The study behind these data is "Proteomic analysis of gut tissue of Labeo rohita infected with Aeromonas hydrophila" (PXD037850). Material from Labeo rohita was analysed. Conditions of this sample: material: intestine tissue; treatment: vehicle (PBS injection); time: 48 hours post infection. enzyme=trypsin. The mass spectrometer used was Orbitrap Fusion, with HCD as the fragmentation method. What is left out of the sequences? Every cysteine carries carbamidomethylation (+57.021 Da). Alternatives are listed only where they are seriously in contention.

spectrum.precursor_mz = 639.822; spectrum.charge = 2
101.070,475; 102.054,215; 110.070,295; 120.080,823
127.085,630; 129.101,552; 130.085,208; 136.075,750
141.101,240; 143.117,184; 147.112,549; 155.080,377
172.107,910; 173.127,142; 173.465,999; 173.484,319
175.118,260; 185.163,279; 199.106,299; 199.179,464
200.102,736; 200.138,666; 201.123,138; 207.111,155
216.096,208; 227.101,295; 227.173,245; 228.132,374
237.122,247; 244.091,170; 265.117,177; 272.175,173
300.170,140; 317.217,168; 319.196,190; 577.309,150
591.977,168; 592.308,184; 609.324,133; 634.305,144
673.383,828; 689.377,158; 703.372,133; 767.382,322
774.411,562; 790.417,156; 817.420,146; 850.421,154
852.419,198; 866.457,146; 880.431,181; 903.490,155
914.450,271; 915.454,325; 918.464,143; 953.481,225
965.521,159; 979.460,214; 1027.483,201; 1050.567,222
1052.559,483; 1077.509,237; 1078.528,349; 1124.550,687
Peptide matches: {"GPPFFVSGEDVK": 0.90}
Molecular formula: C60H87N13O18; Calculated mass: 1277.6292 Da; Explained intensity: 21%; Source protein: thiopurine S-methyltransferase (ROHU_020774, A0A498NAT0); Residues: 187-198; Observed mass: 1277.629 Da; Residues the ladder does not order: G1-P2, P3-F4, F5-V6, S7-V11
Ion assignments: 102.054 = imm E | 120.080 = imm F | 127.085 = a2 | 129.101 = y1-H2O | 130.085 = y1-NH3 | 147.112 = y1 | 155.080 = b2 | 634.305 = y6 | 880.431 = y8 | 1124.550 = y10